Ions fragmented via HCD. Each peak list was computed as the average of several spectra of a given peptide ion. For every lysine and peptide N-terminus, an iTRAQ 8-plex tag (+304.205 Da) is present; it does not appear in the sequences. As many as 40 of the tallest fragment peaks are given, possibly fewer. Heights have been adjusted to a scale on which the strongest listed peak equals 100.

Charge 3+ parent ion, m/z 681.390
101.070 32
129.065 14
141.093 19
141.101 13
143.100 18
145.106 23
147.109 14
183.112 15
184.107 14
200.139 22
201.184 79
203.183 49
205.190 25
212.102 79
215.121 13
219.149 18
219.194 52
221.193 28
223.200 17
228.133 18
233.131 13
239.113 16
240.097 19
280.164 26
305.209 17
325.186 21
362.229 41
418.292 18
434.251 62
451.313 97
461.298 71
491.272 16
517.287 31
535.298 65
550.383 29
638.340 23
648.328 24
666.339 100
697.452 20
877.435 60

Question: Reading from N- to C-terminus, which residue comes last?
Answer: Lysine, symbol K.

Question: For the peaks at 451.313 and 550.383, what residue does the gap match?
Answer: Observed difference: 99.070. Matching residue: valine (V). Residue mass: 99.068.

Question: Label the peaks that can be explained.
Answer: 451.313 y1 +K; 550.383 y2 +V; 697.452 y3 +F; 434.251 b1 +E; 535.298 b2 +T; 666.339 b3 +M; 877.435 b5 +PN; 517.287 b2-H2O; 648.328 b3-H2O; 638.340 a3; 325.186 int. PNI; 101.070 Q immonium; 305.209 whole tag

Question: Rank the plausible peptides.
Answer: ETMPNIQQVFVK (confident, 99%)

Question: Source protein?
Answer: Ferredoxin-dependent glutamate synthase 1, chloroplastic/mitochondrial (GLU1, Q9ZNZ7), residues 228 to 239.

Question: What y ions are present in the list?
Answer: y1, y2 and y3.

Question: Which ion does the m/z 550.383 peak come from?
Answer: Ion: y2. m/z: 550.383. Corresponds to the last 2 residues (VK), charge 1+.